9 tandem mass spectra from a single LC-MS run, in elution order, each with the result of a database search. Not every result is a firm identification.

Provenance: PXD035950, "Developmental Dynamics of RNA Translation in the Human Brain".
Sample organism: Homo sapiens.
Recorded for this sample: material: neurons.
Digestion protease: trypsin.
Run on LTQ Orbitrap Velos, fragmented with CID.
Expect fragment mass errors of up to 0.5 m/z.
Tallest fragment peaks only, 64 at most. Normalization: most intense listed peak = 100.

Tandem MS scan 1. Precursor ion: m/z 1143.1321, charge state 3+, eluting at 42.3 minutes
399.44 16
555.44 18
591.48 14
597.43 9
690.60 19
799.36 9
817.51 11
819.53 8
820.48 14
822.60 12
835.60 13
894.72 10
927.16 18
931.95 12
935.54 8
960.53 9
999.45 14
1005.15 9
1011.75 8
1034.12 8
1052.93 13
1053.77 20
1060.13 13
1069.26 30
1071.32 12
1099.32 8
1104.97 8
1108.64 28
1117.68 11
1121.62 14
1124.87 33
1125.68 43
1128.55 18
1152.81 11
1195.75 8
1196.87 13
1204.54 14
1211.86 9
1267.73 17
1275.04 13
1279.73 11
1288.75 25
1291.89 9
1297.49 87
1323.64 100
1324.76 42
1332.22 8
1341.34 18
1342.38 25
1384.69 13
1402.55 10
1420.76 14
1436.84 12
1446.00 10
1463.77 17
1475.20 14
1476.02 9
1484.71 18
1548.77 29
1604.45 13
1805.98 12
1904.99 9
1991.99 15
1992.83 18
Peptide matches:
#1 EGGGDSSASSPTEEEQEQGEIGAC[+71.0371]SDEGTAQEGK 90%
Elemental formula: C132H207N39O66S
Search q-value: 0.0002
Source protein: MARCKS-related protein (MARCKSL1, P49006)
Location: 111-144
Precursor neutral mass: 3426.374 Da
Peak annotations: 690.60 y7, 819.53 y8, 1195.75 y11, 1323.64 y13, 1436.84 y14, 1069.26 y20(2+), 1297.49 y24(2+), 835.60 b10, 1420.76 b15, 1805.98 b18, 1991.99 b20, 1060.13 y20-H2O(2+), 1124.87 y21-H2O(2+), 817.51 b10-H2O, 1402.55 b15-H2O, 894.72 b18-H2O(2+), 1475.20 b30-H2O(2+), 1324.76 y13 isotope, 1992.83 b20 isotope

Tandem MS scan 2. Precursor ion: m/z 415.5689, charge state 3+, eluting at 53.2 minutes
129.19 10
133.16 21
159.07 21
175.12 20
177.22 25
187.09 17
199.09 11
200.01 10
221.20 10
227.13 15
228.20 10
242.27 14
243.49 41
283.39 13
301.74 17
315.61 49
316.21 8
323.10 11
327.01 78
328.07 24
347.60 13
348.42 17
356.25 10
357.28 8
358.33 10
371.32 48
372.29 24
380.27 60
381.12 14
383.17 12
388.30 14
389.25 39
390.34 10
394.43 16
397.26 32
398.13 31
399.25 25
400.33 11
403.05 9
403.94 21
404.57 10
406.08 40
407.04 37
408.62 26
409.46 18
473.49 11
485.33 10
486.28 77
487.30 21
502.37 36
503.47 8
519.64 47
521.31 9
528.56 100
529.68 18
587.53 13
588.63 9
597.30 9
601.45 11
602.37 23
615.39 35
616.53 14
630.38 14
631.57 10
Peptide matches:
#1 KLM[+15.9949]LQEPLEK 99%
Elemental formula: C55H97N13O17S
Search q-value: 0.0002
Source protein: Cytochrome c oxidase assembly protein COX19 (COX19, Q49B96)
Location: 66-75
Precursor neutral mass: 1243.685 Da
Peak annotations: 486.28 y4, 615.39 y5, 242.27 b2, 630.38 b5, 315.61 b5(2+), 380.27 b6(2+), 389.25 y3 or b3, 485.33 b8(2+) or b4-NH3, 502.37 b4 or y8(2+), 487.30 y4 isotope, 616.53 y5 isotope

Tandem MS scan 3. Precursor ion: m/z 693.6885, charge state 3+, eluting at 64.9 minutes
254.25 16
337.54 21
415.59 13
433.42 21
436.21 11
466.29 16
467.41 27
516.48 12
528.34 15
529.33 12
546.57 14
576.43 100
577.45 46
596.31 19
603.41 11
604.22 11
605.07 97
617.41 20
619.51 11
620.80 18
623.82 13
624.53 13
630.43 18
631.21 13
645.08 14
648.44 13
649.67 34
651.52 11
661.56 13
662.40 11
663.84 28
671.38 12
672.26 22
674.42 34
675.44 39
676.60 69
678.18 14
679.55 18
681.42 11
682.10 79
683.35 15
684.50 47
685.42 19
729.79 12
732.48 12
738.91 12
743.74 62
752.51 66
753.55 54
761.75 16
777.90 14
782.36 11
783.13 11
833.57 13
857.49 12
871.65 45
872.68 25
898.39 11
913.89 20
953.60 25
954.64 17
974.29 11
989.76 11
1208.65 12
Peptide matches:
#1 RPPPQPPTPDYTESDILR 90%
Elemental formula: C92H143N25O30
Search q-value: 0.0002
Source protein: SH2 domain-containing adapter protein D (SHD, Q96IW2)
Location: 15-32
Precursor neutral mass: 2078.044 Da
Peak annotations: 516.48 y4, 603.41 y5, 732.48 y6, 833.57 y7, 1208.65 y10, 605.07 y10(2+), 752.51 y13(2+), 913.89 y16(2+), 254.25 b2, 576.43 b5, 337.54 b6(2+), 871.65 b8, 436.21 b8(2+), 623.82 b11(2+), 674.42 b12(2+), 738.91 b13(2+), 782.36 b14(2+), 577.45 b5 isotope, 872.68 b8 isotope

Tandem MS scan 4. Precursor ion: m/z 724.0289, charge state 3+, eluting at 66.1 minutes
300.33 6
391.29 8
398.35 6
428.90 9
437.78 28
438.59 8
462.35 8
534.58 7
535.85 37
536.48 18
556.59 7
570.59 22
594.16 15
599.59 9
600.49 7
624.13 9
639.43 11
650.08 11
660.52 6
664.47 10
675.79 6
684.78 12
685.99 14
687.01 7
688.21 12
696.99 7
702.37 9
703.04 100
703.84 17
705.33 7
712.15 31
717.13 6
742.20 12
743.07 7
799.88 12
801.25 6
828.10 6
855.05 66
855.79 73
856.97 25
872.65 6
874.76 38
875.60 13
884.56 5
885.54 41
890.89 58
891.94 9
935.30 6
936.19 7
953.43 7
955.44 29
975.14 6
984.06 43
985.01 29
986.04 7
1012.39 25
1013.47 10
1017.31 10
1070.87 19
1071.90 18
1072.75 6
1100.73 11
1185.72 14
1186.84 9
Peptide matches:
#1 M[+15.9949]GGEAPELALDPVPQDASTKK 99%
Elemental formula: C92H152N24O34S
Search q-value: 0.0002
Source protein: Apoptosis regulator BAX (BAX, Q07812)
Location: 38-58
Precursor neutral mass: 2169.065 Da
Peak annotations: 534.58 y5, 874.76 y8, 437.78 y8(2+), 1070.87 y10, 535.85 y10(2+), 1185.72 y11, 650.08 y12(2+), 742.20 y14(2+), 855.05 y16(2+), 570.59 y16(3+), 890.89 y17(2+), 391.29 b4, 462.35 b5, 688.21 b7, 801.25 b8, 872.65 b9, 1100.73 b11, 599.59 b12(2+), 1012.39 y20(2+) or b20(2+), 875.60 y8 isotope, 1186.84 y11 isotope

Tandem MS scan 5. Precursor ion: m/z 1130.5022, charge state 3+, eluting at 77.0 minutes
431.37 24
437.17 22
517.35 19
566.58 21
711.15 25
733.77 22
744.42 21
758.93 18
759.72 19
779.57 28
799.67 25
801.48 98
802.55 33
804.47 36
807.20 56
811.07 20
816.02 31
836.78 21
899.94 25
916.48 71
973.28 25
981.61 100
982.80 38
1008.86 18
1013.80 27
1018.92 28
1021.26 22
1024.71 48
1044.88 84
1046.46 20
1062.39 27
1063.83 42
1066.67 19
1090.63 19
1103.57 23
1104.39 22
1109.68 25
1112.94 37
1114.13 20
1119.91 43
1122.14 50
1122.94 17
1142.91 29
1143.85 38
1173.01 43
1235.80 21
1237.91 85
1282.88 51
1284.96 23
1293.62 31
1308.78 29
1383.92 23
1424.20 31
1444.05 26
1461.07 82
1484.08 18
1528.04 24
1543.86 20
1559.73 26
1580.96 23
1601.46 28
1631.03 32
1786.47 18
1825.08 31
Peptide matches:
#1 [+42.0106]-MEPEQM[+15.9949]LEGQTQVAENPHSEYGLTDNVER 45%
#2 [+42.0106]-M[+15.9949]EPEQMLEGQTQVAENPHSEYGLTDNVER 45%
Source protein: Protein dpy-30 homolog (DPY30, Q9C005)
Location: 1-29
Precursor neutral mass: 3388.485 Da
Peak annotations, assuming the first: 517.35 y4, 733.77 y6, 1066.67 y9, 1282.88 y11, 1173.01 y21(2+), 1293.62 y23(2+), 804.47 b6, 1103.57 b9, 1461.07 b12, 1559.73 b13, 1543.86 b27(2+), 1284.96 y23-H2O(2+), 807.20 b14-H2O(2+) or y14-H2O(2+), 816.02 y14(2+) or b14(2+), 1631.03 y14 or b14

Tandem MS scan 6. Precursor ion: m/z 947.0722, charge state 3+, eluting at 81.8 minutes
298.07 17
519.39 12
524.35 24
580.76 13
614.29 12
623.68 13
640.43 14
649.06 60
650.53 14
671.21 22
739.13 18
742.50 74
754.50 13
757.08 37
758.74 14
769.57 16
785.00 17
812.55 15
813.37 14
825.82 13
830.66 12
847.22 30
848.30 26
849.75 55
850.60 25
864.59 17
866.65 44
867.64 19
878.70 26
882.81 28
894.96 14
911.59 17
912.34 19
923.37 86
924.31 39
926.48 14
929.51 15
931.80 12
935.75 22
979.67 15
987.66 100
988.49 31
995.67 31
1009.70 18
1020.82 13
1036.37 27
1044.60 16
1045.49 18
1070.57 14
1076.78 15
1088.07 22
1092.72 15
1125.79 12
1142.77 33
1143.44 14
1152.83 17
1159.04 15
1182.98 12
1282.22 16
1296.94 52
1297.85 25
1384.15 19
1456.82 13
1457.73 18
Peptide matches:
#1 SEQSSM[+15.9949]SIEFGQESPEQSLAM[+15.9949]DFSR 90%
Elemental formula: C116H179N31O48S2
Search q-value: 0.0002
Source protein: Microtubule-associated protein 1B (MAP1B, P46821)
Location: 1640-1664
Precursor neutral mass: 2838.195 Da
Peak annotations: 524.35 y4, 742.50 y6, 1070.57 y9, 1296.94 y11, 649.06 y11(2+), 757.08 y13(2+), 849.75 y15(2+), 923.37 y16(2+), 987.66 y17(2+), 519.39 b5, 866.65 b8, 995.67 b9, 1142.77 b10, 1456.82 b13, 867.64 b8 isotope, 1297.85 y11 isotope

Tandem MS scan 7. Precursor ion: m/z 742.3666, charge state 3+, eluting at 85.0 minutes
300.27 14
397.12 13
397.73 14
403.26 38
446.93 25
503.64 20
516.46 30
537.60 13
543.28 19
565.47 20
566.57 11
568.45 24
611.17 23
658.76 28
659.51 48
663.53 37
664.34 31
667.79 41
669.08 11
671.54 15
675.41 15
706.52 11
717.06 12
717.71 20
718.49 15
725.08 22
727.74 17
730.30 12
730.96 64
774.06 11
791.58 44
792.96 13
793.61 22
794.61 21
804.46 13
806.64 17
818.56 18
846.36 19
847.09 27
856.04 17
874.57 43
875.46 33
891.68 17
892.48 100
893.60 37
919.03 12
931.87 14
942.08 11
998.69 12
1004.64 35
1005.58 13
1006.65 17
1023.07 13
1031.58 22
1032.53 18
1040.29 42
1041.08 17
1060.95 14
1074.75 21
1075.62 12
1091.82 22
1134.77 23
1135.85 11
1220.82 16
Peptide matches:
#1 DNSM[+15.9949]TLLQATLDIVETETSK 90%
Elemental formula: C92H157N23O38S
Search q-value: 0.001
Source protein: 24-hydroxycholesterol 7-alpha-hydroxylase (CYP39A1, Q9NYL5)
Location: 241-260
Precursor neutral mass: 2224.078 Da
Peak annotations: 793.61 y7, 1134.77 y10, 998.69 y18(2+), 791.58 b7, 1091.82 b10, 717.06 b13(2+), 1040.29 b19(2+), 300.27 b3-NH3, 565.47 y5 or b5, 1135.85 y10 isotope

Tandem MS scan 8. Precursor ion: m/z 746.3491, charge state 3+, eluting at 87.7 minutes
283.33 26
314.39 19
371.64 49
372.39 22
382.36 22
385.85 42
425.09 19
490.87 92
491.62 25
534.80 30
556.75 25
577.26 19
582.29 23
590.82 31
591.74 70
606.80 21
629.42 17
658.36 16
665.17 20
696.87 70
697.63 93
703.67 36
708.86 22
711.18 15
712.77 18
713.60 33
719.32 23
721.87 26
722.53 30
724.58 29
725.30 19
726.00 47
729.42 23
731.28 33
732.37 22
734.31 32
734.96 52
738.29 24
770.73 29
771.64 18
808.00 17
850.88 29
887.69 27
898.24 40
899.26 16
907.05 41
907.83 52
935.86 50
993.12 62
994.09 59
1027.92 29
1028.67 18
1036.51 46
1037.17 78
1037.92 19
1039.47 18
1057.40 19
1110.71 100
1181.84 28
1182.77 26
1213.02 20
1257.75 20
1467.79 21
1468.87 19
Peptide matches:
#1 HKDLYLPLSLDDSDSLGDSM[+15.9949] 90%
Elemental formula: C95H149N23O37S
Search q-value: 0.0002
Source protein: Neuronal migration protein doublecortin (DCX, O43602)
Location: 346-365
Precursor neutral mass: 2236.025 Da
Peak annotations: 425.09 y4, 1057.40 y10, 1467.79 y14, 385.85 b6(2+), 490.87 b8(2+), 590.82 b10(2+), 850.88 b15(2+), 907.05 b16(2+), 935.86 b17(2+), 993.12 b18(2+), 1036.51 b19(2+), 696.87 b12-H2O(2+), 1468.87 y14 isotope

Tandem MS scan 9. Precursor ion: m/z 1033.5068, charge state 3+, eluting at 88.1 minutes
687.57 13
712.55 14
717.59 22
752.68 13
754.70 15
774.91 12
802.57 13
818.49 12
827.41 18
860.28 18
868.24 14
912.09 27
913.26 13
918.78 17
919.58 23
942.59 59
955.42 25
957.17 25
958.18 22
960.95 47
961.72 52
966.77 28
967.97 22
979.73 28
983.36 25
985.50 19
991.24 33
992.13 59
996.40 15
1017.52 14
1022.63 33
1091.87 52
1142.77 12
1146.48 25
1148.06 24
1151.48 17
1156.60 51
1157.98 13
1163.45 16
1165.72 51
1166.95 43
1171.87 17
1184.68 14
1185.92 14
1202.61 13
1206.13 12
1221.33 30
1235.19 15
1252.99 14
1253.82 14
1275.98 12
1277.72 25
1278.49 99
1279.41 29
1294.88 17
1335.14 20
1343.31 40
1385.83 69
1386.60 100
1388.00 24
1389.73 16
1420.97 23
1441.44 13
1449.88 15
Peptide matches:
#1 ISQSEDEESIVGDGETKEPFLLVQYSAK 90%
Elemental formula: C135H212N32O51
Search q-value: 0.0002
Source protein: Stannin (SNN, O75324)
Location: 41-68
Precursor neutral mass: 3097.499 Da
Peak annotations: 1165.72 y10, 1294.88 y11, 991.24 y18(2+), 1385.83 y25(2+), 1449.88 y26(2+), 1389.73 b13, 1202.61 b22(2+), 1277.72 y23(2+) or y11-NH3